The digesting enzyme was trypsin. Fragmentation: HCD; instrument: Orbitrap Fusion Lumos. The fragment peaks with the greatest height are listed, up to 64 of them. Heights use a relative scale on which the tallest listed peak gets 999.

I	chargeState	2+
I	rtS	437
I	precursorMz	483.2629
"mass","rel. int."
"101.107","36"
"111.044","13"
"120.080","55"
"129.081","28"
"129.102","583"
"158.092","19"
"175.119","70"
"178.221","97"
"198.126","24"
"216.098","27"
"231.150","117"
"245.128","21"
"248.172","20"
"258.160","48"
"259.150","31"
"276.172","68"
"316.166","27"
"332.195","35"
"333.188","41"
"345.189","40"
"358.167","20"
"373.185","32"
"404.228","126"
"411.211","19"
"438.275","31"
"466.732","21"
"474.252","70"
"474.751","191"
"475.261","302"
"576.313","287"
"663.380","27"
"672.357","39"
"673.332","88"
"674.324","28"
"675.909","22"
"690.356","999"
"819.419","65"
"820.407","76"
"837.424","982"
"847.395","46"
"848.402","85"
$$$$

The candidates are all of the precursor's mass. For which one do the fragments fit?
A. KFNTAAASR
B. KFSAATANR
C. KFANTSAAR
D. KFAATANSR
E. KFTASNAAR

Which one? A, KFNTAAASR. In terms of matched b and y ions, the counts are 8 for A, 4 for B, 5 for C, 4 for D and 4 for E.

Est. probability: 0.99
Interpreted peaks:
101.107  a(1)
120.080  imm(F)
158.092  y(1)-NH3
175.119  y(1)
216.098  NT internal
245.128  y(2)-NH3
248.172  a(2)
258.160  b(2)-H2O
276.172  b(2)
316.166  y(3)-NH3
333.188  y(3)
373.185  b(3)-NH3
404.228  y(4)
474.252  p-H2O++
474.751  p-NH3++
475.261  y(5)
576.313  y(6)
673.332  y(7)-NH3
690.356  y(7)
819.419  y(8)-H2O
820.407  y(8)-NH3
837.424  y(8)